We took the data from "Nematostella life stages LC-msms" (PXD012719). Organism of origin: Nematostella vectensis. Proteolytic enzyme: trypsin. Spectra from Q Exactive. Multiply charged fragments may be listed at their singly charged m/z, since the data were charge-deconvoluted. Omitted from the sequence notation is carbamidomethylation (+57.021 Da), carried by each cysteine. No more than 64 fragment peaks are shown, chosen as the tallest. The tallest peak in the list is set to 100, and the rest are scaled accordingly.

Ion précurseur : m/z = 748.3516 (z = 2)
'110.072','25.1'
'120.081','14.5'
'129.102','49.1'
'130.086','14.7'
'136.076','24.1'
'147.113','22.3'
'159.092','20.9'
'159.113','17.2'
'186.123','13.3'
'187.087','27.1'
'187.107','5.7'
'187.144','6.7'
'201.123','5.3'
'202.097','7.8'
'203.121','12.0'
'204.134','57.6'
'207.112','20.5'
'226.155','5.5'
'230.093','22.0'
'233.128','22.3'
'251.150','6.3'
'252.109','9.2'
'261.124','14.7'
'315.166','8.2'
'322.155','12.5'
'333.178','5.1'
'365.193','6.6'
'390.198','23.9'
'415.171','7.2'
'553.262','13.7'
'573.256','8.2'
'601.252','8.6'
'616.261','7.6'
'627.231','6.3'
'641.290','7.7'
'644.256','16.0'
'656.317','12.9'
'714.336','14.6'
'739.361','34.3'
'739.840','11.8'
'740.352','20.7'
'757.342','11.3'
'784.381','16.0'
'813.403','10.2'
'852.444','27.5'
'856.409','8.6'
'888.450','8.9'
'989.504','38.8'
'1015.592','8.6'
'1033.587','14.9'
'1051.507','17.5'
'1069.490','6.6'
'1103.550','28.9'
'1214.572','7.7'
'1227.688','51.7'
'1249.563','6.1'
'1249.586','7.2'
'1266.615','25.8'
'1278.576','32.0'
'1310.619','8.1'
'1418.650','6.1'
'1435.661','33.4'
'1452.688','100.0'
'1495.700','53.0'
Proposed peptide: [+43.0058]-WYNHIVSYGEGK
Confidence in the match: 90%
Modifications: carbamylation on the N-terminus
Theoretical neutral mass: 1494.6892 Da
Mass error: -0.4 ppm
Matched intensity: 53%
Backbone bonds with an ion: 11 of 11
Organism: Nematostella vectensis
Order taken from the database: none
Interpreted peaks:
H immonium 110.072
y1-H2O 129.102
y1-NH3 130.086
Y immonium 136.076
y1 147.113
W immonium 159.092
y2-H2O 186.123
y2-NH3 187.107
a1 202.097
y2 204.134
b1 230.093
internal HI 251.150
internal NH 252.109
y3-H2O 315.166
y3 333.178
internal NHI 365.193
y4 390.198
internal YNH 415.171
y5 553.262
b9-H2O²⁺ 573.256
a4 616.261
b4-NH3 627.231
b4 644.256
y7 739.361
precursor-NH3²⁺ 739.840
b5 757.342
y8 852.444
b6 856.409
y9 989.504
y10 1103.550
y11-NH3 1249.586
y11 1266.615
precursor 1495.700